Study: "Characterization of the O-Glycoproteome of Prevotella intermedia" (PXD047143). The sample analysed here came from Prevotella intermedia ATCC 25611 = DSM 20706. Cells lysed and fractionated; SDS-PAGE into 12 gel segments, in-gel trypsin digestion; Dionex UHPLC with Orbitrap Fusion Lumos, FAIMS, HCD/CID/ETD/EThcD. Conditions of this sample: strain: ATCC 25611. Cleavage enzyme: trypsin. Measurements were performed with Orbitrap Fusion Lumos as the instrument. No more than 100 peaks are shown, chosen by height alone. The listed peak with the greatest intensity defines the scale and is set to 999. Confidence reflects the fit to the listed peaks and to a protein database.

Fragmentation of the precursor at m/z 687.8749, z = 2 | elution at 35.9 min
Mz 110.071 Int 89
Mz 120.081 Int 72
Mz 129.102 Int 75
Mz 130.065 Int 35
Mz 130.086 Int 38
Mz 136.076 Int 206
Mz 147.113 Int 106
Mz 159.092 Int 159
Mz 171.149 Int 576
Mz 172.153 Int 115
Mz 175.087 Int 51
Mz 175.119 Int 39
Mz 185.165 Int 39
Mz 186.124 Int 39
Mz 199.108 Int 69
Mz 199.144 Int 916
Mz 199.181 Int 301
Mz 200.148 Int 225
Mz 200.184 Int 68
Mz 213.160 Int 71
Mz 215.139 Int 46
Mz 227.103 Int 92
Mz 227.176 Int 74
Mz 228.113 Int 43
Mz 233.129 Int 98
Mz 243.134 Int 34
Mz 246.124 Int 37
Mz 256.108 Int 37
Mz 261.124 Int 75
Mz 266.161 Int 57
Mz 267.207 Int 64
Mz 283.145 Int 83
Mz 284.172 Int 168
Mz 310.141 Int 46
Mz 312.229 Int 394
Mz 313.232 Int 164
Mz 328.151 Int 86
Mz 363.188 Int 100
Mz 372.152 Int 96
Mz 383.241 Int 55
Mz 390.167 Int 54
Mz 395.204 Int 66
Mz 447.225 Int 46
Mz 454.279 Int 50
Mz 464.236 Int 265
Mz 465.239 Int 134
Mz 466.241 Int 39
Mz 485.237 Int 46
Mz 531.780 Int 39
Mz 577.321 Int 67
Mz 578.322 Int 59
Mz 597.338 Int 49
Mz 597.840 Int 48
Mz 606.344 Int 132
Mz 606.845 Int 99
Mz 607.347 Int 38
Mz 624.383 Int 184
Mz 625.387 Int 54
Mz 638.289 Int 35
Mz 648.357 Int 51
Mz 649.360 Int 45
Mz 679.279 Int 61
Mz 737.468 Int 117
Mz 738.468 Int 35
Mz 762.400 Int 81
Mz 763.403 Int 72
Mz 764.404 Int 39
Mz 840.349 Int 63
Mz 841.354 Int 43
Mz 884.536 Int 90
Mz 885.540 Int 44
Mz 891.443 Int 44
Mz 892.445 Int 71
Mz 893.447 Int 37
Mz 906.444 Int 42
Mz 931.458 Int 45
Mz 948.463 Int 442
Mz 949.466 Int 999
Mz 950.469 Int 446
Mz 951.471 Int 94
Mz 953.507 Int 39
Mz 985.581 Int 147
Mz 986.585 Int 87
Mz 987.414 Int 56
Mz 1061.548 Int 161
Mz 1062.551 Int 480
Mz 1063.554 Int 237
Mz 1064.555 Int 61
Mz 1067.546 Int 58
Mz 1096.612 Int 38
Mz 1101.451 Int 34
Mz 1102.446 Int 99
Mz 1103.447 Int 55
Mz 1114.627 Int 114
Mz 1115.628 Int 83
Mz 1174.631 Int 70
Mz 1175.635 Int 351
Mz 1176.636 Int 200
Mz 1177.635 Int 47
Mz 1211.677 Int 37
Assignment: YPETFIGIAVHK
Estimated confidence: very strong, 99%
Alternative assignments: none
PTMs: none
Formula: C66H99N15O17
Error: +0.7 ppm
Share of listed intensity explained: 23%
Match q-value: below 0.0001
Measured neutral mass: 1373.735 Da
Order not fixed by the main ion series: G7-I8
Labelled peaks: 110.071: imm H | 120.081: imm F | 129.102: y1-H2O | 130.086: y1-NH3 | 136.076: imm Y | 147.113: y1 | 233.129: a2 | 261.124: b2 | 266.161: y2-H2O | 284.172: y2 | 310.141: internal PET-H2O | 328.151: internal PET | 372.152: b3-H2O | 383.241: y3 | 390.167: b3 | 454.279: y4 | 597.338: y11-H2O++ | 597.840: y11-H2O++ isotope | 606.344: y11++ | 606.845: y11++ isotope | 607.347: y11++ 2nd isotope | 624.383: y6 | 625.387: y6 isotope | 638.289: b5 | 737.468: y7 | 738.468: y7 isotope | 884.536: y8 | 885.540: y8 isotope | 985.581: y9 | 986.585: y9 isotope | 1096.612: y10-H2O | 1114.627: y10 | 1115.628: y10 isotope | 1211.677: y11
Likely co-fragmented peptide: VVLIGENAITSEK, 2+, precursor 686.89. Ions: 199.144: b2 | 312.229: b3 | 363.188: y3 | 464.236: y4 | 577.321: y5 | 648.357: y6 | 762.400: y7 | 891.443: y8 | 948.463: y9 | 1061.548: y10 | 1174.631: y11